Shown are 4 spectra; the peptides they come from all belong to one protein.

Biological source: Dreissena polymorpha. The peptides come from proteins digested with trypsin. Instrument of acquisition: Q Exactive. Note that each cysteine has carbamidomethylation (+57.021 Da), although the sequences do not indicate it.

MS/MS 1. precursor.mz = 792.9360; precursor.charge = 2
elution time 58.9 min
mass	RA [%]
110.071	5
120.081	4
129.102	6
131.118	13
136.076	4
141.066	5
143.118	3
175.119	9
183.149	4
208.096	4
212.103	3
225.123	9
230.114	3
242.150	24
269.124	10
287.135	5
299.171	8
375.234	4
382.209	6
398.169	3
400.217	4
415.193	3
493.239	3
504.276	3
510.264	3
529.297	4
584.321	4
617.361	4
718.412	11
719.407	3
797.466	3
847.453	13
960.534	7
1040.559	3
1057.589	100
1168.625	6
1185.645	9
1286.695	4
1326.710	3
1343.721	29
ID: LQGTQPIETLETVR
Chance of being right: 0.99
Fragment ions: y1 at 175.119 | int TQ-H2O at 212.103 | b2-NH3 at 225.123 | int TQ at 230.114 | b2 at 242.150 | int QGT-H2O at 269.124 | int QGT at 287.135 | b3 at 299.171 | y3 at 375.234 | b4-H2O at 382.209 | b4 at 400.217 | int QGTQ at 415.193 | y4 at 504.276 | b5-H2O at 510.264 | y9 2+ at 529.297 | y10-H2O 2+ at 584.321 | y5 at 617.361 | y6 at 718.412 | y7 at 847.453 | y8 at 960.534 | y9-NH3 at 1040.559 | y9 at 1057.589 | y10-NH3 at 1168.625 | y10 at 1185.645 | y11 at 1286.695 | y12 at 1343.721

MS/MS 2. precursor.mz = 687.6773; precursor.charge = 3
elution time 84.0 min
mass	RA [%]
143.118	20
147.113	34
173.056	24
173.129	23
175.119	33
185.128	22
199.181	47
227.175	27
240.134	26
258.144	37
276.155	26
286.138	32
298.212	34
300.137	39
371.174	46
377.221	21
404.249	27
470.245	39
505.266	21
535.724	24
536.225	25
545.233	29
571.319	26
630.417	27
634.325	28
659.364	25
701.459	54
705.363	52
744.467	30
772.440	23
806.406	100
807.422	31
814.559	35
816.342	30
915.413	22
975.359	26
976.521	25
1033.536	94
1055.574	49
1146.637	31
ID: GDLCPMAAVIGGITAQEVMK
Chance of being right: 0.99
Fragment ions: y1 at 147.113 | b2 at 173.056 | a3 at 258.144 | b3 at 286.138 | int PMA at 300.137 | int LCP at 371.174 | y3 at 377.221 | int PMAAV at 470.245 | y5 at 634.325 | y6 at 705.363 | y7 at 806.406 | b8 at 816.342 | b9 at 915.413 | y9 at 976.521 | y10 at 1033.536 | y11 at 1146.637

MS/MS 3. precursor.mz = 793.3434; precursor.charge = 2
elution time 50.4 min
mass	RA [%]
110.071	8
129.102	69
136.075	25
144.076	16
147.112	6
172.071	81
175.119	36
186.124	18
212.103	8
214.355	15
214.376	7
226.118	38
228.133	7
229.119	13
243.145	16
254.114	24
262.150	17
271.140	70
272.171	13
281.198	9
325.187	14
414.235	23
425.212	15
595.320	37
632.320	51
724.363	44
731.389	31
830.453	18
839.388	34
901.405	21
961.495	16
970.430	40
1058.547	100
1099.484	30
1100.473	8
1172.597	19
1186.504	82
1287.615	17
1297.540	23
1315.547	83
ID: NGVESEMDEGLYSR
Chance of being right: 0.99
Fragment ions: imm. Y at 136.075 | a2 at 144.076 | b2 at 172.071 | y1 at 175.119 | int VE at 229.119 | a3 at 243.145 | b3-NH3 at 254.114 | y2 at 262.150 | b3 at 271.140 | y3 at 425.212 | y5 at 595.320 | y6 at 724.363 | y7 at 839.388 | y8 at 970.430 | y10 at 1186.504 | y11-H2O at 1297.540 | y11 at 1315.547

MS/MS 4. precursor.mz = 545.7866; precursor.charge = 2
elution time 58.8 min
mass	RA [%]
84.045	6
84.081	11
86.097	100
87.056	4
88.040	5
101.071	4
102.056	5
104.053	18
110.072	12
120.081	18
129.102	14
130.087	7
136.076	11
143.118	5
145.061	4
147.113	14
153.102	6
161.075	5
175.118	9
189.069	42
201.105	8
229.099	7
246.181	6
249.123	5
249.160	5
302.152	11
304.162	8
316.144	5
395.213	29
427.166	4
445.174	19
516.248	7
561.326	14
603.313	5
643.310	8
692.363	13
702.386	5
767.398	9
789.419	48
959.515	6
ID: MGLPMSEVVK
Chance of being right: 0.99
Fragment ions: imm. E-H2O at 84.045 | imm. K-NH3 at 84.081 | imm. L/I at 86.097 | imm. E at 102.056 | imm. M at 104.053 | y1-H2O at 129.102 | y1-NH3 at 130.087 | y1 at 147.113 | a2 at 161.075 | b2 at 189.069 | int PM-CO at 201.105 | int PM at 229.099 | y2 at 246.181 | b3 at 302.152 | y7 2+ at 395.213 | int PMSE at 445.174 | y5 at 561.326 | int PMSEVV at 643.310 | y6 at 692.363 | y7 at 789.419 | y9 at 959.515

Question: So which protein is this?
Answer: E1 ubiquitin-activating enzyme (DPMN_121144, A0A9D4JP70).

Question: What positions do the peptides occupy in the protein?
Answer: NGVESEMDEGLYSR (37-50), GDLCPMAAVIGGITAQEVMK (383-402), LQGTQPIETLETVR (671-684), MGLPMSEVVK (1000-1009).

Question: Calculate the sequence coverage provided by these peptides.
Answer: The peptides include 58 of the 1047 residues of the protein (6%).